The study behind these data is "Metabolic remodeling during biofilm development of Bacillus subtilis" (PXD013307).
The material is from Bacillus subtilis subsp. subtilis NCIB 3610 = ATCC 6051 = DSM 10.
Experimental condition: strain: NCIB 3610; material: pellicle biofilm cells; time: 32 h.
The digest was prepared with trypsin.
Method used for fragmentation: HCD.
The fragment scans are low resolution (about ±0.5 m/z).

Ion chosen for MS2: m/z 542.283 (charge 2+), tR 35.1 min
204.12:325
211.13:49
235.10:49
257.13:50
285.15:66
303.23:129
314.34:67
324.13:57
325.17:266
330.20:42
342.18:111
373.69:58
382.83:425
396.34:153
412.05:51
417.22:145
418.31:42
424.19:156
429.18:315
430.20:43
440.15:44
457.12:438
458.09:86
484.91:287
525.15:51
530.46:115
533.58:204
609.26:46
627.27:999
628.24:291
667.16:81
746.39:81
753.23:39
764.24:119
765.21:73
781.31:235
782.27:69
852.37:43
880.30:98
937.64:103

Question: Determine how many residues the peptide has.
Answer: 10 residues in total.

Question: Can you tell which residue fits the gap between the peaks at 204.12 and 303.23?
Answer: With a residue mass of 99.07, valine (V) matches the gap of 99.11.

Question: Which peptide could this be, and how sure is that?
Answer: DGFHPLNVGK [0.99]

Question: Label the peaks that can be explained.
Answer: 204.12 (y2), 303.23 (y3), 417.22 (y4), 530.46 (y5), 627.27 (y6), 314.34 (y6(2+)), 382.83 (y7(2+)), 484.91 (y9(2+)), 457.12 (b4), 667.16 (b6), 781.31 (b7), 880.30 (b8), 937.64 (b9), 285.15 (y3-18), 609.26 (y6-18), 746.39 (y7-18), 440.15 (b4-17), 429.18 (a4), 753.23 (a7), 852.37 (a8), 764.24 (y7 or b7-17), 418.31 (y4+i), 458.09 (b4+i), 628.24 (y6+i), 782.27 (b7+i)

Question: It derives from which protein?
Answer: Bifunctional protein FolD (folD, P54382), residues 120 to 129.

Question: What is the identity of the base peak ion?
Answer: mz=627.27; ion=y6; description=the last 6 residues (PLNVGK), charge 1+

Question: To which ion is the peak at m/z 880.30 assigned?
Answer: m/z 880.30: b8, the first 8 residues (DGFHPLNV), charge 1+.

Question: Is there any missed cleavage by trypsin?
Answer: None.